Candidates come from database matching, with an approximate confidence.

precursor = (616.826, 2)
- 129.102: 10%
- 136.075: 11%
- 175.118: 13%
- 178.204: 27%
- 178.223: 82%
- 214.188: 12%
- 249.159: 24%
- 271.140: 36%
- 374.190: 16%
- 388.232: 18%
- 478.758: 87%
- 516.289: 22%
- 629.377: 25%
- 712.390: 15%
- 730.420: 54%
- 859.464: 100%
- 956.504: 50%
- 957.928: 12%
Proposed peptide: MK[GG]ETLQNVR (0.99)
Molecular formula: C50H89N17O17S | Monoisotopic mass: 1231.6343 Da | Share of listed intensity explained: 40% | Cleavages seen: 6 of 8 | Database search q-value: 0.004 | Source protein: Spartin (SPART, Q8N0X7) | Protein's organism: Homo sapiens | Stretches of unproven order: M1-K2, N7-V8
Peak annotations:
- 129.102: 10% [?]
- 136.075: 11% [?]
- 175.118: 13% [y(1)]
- 178.204: 27% [?]
- 178.223: 82% [?]
- 214.188: 12% [?]
- 249.159: 24% [?]
- 271.140: 36% [?]
- 374.190: 16% [b(2)]
- 388.232: 18% [y(3)]
- 478.758: 87% [?]
- 516.289: 22% [y(4)]
- 629.377: 25% [y(5)]
- 712.390: 15% [?]
- 730.420: 54% [y(6)]
- 859.464: 100% [y(7)]
- 956.504: 50% [?]
- 957.928: 12% [?]

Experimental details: The sample was obtained from Homo sapiens. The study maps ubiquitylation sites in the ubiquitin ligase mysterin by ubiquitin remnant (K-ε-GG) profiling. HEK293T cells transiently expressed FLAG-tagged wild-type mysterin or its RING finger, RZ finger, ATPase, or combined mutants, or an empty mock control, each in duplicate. Experimental condition: strain: HEK293T; material: cells; genotype: mysterin wild type overexpression; extract: K-ε-GG ubiquitin remnant peptide enrichment. Cleavage enzyme: trypsin. The spectra come from Orbitrap Fusion Lumos, and fragmentation was by HCD.